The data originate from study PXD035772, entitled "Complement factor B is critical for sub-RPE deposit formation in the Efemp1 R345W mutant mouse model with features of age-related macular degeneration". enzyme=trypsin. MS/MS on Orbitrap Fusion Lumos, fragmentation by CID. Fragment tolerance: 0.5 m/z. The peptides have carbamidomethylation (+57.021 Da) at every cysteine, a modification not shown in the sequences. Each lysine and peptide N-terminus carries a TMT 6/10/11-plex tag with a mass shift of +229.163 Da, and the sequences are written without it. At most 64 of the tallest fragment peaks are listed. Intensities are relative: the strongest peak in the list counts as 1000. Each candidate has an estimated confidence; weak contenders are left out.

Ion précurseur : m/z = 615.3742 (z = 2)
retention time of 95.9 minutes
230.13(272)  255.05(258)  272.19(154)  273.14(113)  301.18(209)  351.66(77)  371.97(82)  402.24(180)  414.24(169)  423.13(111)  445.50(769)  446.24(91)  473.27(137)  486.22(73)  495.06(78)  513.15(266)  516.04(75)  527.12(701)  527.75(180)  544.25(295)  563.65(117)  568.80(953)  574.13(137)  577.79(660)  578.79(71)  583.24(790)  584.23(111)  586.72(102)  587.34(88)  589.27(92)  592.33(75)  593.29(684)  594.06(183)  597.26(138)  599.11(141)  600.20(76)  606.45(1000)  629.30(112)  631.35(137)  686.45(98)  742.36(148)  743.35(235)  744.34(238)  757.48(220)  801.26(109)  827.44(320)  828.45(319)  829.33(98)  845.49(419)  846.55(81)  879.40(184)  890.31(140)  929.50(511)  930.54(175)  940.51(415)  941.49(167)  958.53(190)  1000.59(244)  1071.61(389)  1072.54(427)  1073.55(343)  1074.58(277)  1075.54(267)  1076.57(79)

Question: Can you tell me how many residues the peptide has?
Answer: Peptide length = 10 residues.

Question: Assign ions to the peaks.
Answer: {"272.19": "y2 +PR", "486.22": "y4 +TI", "686.45": "y6 +SL", "757.48": "y7 +A", "828.45": "y8 +A", "929.50": "y9 +T", "301.18": "b1 +A", "402.24": "b2 +T", "473.27": "b3 +A", "544.25": "b4 +A", "631.35": "b5 +S", "744.34": "b6 +L", "845.49": "b7 +T", "958.53": "b8 +I", "827.44": "b7-H2O", "940.51": "b8-H2O", "606.45": "precursor-H2O 2+", "829.33": "y8 M+1", "846.55": "b7 M+1", "930.54": "y9 M+1", "941.49": "b8-H2O M+1"}

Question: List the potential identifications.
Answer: ATAASLTIPR
Probability correct: 0.99

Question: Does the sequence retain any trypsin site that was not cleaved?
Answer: The peptide contains none.

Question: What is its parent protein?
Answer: Tapasin (Tapbp, Q9R233), residues 450 to 459.